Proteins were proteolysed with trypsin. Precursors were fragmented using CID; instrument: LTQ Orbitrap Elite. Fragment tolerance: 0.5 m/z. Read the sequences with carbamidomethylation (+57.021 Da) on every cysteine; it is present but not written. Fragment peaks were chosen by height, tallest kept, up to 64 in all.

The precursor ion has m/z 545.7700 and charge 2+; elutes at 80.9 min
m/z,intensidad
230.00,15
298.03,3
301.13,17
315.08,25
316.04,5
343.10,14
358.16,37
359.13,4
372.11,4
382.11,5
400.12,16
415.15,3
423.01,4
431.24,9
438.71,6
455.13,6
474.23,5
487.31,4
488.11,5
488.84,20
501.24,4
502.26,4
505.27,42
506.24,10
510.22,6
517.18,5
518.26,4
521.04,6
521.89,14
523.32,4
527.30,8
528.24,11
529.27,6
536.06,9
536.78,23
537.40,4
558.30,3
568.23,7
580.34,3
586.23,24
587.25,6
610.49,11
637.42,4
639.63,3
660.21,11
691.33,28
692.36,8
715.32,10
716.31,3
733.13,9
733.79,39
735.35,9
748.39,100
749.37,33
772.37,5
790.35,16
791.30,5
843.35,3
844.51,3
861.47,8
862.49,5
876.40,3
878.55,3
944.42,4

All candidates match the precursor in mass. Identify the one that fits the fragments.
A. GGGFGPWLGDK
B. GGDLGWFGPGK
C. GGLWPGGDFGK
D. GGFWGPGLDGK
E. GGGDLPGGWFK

B, that is, GGDLGWFGPGK.

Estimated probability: 99%
Marked peaks: 748.39 -> y7, 505.27 -> y5, 358.16 -> y4, 749.37 -> y7+i, 691.33 -> y6, 315.08 -> a4, 586.23 -> b6, 536.78 -> precursor-H2O²⁺, 488.84 -> y9²⁺, 301.13 -> y3, 400.12 -> b5, 790.35 -> b8, 230.00 -> b3, 343.10 -> b4, 715.32 -> b7-H2O, 506.24 -> y5+i, 431.24 -> y8²⁺, 692.36 -> y6+i, 861.47 -> y8, 568.23 -> b6-H2O, 587.25 -> b6+i, 772.37 -> b8-H2O, 517.18 -> y10²⁺, 862.49 -> y8+i, 382.11 -> b5-H2O, 791.30 -> b8+i, 372.11 -> a5, 944.42 -> b10, 359.13 -> y4+i, 716.31 -> b7-H2O+i